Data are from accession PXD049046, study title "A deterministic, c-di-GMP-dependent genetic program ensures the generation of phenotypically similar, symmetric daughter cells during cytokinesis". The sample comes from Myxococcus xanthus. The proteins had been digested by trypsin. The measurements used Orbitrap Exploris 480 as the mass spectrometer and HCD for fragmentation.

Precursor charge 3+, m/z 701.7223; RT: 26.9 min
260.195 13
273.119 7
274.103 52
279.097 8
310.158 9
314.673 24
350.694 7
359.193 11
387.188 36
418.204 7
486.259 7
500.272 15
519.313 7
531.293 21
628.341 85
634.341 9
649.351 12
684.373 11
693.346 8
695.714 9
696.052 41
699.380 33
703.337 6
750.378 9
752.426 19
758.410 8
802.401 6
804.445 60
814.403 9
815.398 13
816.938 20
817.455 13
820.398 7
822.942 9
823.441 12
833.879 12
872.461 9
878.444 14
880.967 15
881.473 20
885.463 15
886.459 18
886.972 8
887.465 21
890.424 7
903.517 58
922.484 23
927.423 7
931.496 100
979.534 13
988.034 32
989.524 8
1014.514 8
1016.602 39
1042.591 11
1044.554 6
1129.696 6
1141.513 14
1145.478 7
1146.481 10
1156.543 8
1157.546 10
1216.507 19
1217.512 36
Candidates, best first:
* KITQEFASRPPFIEQALK (near certain, 99%)
Elemental formula: C97H155N25O27 | Precursor mass error: -3.5 ppm | Backbone bonds with an ion: 11 of 17 | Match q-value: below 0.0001 | Precursor neutral mass: 2102.145 Da | Residues the ladder does not order: F6-R9, F12-I13, L17-K18
Peak labels:
| m/z | ion |
|---|---|
| 260.195 | y2 |
| 531.293 | b9++ |
| 628.341 | b11++ |
| 695.714 | prec-H2O+++ |
| 696.052 | prec-NH3+++ |
| 752.426 | y13++ |
| 758.410 | b13++ |
| 816.938 | y14++ |
| 822.942 | b14++ |
| 823.441 | b14++ M+1 |
| 872.461 | y15-NH3++ |
| 878.444 | b15-NH3++ |
| 880.967 | y15++ |
| 881.473 | y15++ M+1 |
| 886.972 | b15++ |
| 887.465 | b8-H2O |
| 922.484 | b16++ |
| 931.496 | y16++ |
| 979.534 | y17-NH3++ |
| 988.034 | y17++ |
| 1042.591 | y9 |
| 1044.554 | b9-NH3 |